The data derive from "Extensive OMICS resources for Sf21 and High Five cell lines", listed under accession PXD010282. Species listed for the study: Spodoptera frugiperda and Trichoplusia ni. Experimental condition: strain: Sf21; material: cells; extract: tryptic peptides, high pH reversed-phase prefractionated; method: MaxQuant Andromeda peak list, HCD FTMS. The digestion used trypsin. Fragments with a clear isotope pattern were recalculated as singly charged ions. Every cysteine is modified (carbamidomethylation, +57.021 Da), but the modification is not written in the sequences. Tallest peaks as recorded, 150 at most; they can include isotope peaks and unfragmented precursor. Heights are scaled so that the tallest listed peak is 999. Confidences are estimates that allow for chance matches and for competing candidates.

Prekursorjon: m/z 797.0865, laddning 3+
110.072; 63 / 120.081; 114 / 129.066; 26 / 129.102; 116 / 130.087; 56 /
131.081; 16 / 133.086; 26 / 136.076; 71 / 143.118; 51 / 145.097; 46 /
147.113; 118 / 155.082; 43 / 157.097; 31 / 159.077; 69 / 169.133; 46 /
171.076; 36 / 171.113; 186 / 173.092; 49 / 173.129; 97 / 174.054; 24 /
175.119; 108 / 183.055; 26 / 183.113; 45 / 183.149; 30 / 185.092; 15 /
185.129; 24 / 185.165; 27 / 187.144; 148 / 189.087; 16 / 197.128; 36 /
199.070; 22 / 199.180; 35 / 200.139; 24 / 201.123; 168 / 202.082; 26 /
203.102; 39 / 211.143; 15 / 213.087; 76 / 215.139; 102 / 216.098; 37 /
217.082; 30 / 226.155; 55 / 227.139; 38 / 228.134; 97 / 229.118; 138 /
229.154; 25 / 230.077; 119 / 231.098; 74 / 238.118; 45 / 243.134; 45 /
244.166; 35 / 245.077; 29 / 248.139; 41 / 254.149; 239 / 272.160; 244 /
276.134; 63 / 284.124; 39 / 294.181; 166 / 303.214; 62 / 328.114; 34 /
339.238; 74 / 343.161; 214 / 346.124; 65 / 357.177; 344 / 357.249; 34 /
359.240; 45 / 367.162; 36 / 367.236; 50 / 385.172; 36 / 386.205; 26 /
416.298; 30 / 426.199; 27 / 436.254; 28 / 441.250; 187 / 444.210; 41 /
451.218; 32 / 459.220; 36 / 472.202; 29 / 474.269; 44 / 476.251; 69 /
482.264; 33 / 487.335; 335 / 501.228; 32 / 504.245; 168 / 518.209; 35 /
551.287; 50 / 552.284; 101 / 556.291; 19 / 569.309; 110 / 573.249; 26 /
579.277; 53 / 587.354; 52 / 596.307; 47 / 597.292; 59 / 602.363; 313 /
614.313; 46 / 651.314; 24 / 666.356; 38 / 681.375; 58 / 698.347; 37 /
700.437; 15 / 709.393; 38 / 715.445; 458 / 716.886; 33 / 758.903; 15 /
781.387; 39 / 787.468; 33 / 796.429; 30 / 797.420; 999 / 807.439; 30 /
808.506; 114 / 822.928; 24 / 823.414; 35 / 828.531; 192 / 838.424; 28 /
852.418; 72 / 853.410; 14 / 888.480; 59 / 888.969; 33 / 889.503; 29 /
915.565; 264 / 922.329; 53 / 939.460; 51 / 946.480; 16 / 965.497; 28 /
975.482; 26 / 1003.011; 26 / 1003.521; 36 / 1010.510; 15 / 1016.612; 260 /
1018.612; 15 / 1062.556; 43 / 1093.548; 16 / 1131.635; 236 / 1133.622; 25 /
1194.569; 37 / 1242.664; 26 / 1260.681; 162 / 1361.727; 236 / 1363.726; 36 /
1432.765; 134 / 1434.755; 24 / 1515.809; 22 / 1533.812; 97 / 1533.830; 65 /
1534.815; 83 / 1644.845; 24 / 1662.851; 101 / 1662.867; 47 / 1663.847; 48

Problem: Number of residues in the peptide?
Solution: 22 residues in total.

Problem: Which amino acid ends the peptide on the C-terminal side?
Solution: The residue is lysine (K).

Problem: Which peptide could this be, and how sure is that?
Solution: IGTLNDIETATEDTSIIDALRK
Confidence: 0.99

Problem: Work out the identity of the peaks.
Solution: 715.45: y6; 487.34: y4; 602.36: y5; 915.57: y8; 1016.61: y9; 272.16: b3; 254.15: b3-H2O; 1361.73: y12; 1131.64: y10; 343.16: int LND; 828.53: y7; 171.11: b2; 201.12: int SI; 1260.68: y11; 187.14: int TL-CO; 229.12: int DI; 1432.77: y13; 230.08: int ND; 147.11: y1; 129.10: y1-H2O; 215.14: int TL; 1662.85: y15; 173.13: int SI-CO; 228.13: int LN; 1533.81: y14; 1534.82: y14 M+1; 213.09: int ET-H2O; 231.10: int ET; 159.08: int GT; 346.12: int TED; 303.21: y2; 597.29: b6-NH3; 888.48: y16++; 130.09: y1-NH3; 143.12: a2; 367.24: b4-H2O; 173.09: int TA; 1663.85: y15 M+1; 596.31: b6-H2O; 614.31: b6; 145.10: int TA-CO; 243.13: int IE; 183.11: int SI-H2O; 155.08: int TA-H2O; 444.21: int TLND; 203.10: int ET-CO; 709.39: b7-H2O; 1003.52: y18++ M+1; 171.08: int TS-H2O; 197.13: int TL-H2O; 823.41: y15-NH3++; 244.17: a3; 328.11: int TED-H2O; 716.89: y13++; 482.26: b5-NH3; 217.08: int DT; 416.30: y3; 245.08: int ED; 472.20: int NDIE; 838.42: b8-H2O; 386.21: int GTLN; 1003.01: y18++; 202.08: int ND-CO; 1242.66: y11-H2O; 200.14: y3-NH3++; 1644.85: y15-H2O; 185.13: int AL; 822.93: y15-H2O++; 199.07: int DT-H2O; 1515.81: y14-H2O; 131.08: int GT-CO; 189.09: int TS; 1010.51: b10-H2O; 758.90: y14-NH3++

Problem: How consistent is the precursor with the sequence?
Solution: The calculated value is m/z 797.0867, and the resulting error is -0.3 ppm.